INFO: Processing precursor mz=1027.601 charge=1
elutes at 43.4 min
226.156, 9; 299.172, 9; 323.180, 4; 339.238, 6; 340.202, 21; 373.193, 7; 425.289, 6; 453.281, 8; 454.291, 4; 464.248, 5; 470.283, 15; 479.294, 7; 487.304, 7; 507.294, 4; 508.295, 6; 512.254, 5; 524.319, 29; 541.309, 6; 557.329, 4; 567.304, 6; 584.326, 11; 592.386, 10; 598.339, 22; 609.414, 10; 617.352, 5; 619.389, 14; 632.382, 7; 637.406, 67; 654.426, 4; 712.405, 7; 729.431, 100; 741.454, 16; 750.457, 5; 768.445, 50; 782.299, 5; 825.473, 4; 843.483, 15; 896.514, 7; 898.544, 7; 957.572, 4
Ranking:
1. AINPKLMQL - very high
PTMs: none
Calculated monoisotopic mass: 1026.5896 Da
Explained intensity: 76%
From protein: Probable ATP-dependent RNA helicase DDX17 (DDX17, Q92841)
Organism: Homo sapiens
Order not fixed by the main ion series: A1-I2
Interpreted peaks:
729.431,y6+
637.406,b6+
768.445,b7+
524.319,b5+
598.339,internal-PKLMQ
340.202,internal-NPK
470.283,internal-PKLM
843.483,y7+
619.389,b6-H2O+
609.414,a6+
299.172,b3+
226.156,internal-PK
453.281,internal-INPK
632.382,y5+
896.514,b8+
373.193,y3-H2O+
712.405,y6-NH3+
339.238,internal-PKL
507.294,b5-NH3+
454.291,internal-INPK M+1

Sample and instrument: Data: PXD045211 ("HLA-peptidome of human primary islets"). Sample origin: Homo sapiens. A protease was not used on the sample before the peptides were measured. Spectra from timsTOF SCP.